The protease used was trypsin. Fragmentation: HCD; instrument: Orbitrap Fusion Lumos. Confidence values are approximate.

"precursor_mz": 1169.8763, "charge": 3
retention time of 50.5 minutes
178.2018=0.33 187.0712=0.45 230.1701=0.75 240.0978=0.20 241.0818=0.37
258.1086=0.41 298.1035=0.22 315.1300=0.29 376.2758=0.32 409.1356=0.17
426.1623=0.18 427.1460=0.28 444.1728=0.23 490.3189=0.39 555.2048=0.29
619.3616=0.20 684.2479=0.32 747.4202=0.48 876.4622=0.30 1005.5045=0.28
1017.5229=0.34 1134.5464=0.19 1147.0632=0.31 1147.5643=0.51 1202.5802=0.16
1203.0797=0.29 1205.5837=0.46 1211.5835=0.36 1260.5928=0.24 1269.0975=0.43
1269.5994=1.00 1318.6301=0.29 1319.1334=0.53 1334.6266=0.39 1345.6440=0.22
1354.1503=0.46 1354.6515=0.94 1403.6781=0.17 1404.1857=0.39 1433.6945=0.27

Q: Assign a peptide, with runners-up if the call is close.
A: EEGEQEVAVDEGSDENK(tmt)VEAEEEGAENK(tmt)
Conf.: near certain

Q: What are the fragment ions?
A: y(19) 2+ 13C = 1269.5994; y(21) 2+ 13C = 1354.6515; tag ion = 230.1701; y(20) 2+ 13C = 1319.1334; y(17) 2+ 13C = 1147.5643; y(5) = 747.4202; y(9) = 1205.5837; y(21) 2+ = 1354.1503; EG internal = 187.0712; y(19) 2+ = 1269.0975; EQ internal = 258.1086; y(10) = 1334.6266; y(2) = 490.3189; y(22) 2+ 13C = 1404.1857; b(2)-H2O = 241.0818; y(18) 2+ = 1211.5835; y(14) 2+ = 1017.5229; y(1) = 376.2758; b(6)-H2O = 684.2479; y(17) 2+ = 1147.0632; y(6) = 876.4622; y(20) 2+ = 1318.6301; GEQ internal = 315.1300; y(18)-NH3 2+ = 1203.0797; b(5)-H2O = 555.2048; b(4)-H2O = 427.1460; y(7) = 1005.5045; y(11) = 1433.6945; y(19)-NH3 2+ = 1260.5928; EGEQ internal = 444.1728; b(3)-H2O = 298.1035; y(21)-NH3 2+ = 1345.6440; EQ-H2O internal = 240.0978; y(3) = 619.3616; y(8) = 1134.5464; y(22) 2+ = 1403.6781; y(18)-H2O 2+ = 1202.5802

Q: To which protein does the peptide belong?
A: High mobility group nucleosome-binding domain-containing protein 5 (Hmgn5, Q9JL35), residues 364 to 391.

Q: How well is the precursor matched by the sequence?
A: Calc. m/z 1169.8760, error +0.2 ppm.

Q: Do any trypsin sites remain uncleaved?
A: Missed sites: 1, after K17.

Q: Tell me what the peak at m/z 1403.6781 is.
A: m/z 1403.6781 is y(22) 2+: the last 22 residues (VAVDEGSDENKVEAEEEGAENK), charge 2+.